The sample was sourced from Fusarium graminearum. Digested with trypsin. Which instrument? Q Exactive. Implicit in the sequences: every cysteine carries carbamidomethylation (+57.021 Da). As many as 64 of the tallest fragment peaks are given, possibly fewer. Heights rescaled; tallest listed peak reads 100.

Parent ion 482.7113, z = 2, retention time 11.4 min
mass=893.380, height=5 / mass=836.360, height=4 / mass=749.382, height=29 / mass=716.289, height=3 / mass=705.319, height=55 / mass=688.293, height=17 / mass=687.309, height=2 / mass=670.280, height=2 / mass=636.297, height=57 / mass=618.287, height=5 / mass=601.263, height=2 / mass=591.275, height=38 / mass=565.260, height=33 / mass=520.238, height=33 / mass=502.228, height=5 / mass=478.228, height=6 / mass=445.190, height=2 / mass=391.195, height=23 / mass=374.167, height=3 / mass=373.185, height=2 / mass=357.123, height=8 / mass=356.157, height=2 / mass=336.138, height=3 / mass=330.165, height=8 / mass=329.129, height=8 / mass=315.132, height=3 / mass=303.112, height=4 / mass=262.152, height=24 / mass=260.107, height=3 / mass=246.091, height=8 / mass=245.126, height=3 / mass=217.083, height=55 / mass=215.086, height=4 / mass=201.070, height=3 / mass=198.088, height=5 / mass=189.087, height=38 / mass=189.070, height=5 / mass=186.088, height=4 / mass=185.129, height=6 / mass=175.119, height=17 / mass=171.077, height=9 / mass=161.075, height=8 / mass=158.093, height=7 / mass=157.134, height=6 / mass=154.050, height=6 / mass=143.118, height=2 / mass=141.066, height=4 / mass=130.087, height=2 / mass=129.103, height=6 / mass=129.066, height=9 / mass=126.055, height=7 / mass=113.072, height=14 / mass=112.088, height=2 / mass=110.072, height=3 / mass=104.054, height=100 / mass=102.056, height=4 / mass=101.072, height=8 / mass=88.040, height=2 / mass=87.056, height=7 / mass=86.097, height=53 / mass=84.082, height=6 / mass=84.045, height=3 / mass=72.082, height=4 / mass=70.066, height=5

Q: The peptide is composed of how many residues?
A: 9 residues in total.

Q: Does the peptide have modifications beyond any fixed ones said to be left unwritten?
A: No, nothing to report.

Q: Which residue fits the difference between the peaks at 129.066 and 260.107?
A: The spacing comes out at 131.041. That corresponds to methionine (M), residue mass 131.040.

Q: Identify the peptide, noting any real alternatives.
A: AGMNAEESR 99%

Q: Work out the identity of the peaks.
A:
84.045  imm. E-H2O
87.056  imm. N
101.072  a2+
102.056  imm. E
104.054  imm. M
112.088  imm. R-NH3
129.066  b2+
158.093  y1-NH3+
161.075  internal GM-CO
175.119  y1+
186.088  internal NA
189.070  internal GM
245.126  y2-NH3+
246.091  internal MN
260.107  b3+
262.152  y2+
303.112  internal GMN
315.132  internal NAE
357.123  b4-NH3+
373.185  y3-H2O+
374.167  y3-NH3+
391.195  y3+
445.190  b5+
502.228  y4-H2O+
520.238  y4+
591.275  y5+
687.309  y6-H2O+
688.293  y6-NH3+
705.319  y6+
836.360  y7+
893.380  y8+
Probably co-isolated: SEIASSSER [z=2] - b2+ 217.083, b3+ 330.165, y4+ 478.228, y5+ 565.260, y6+ 636.297, y7+ 749.382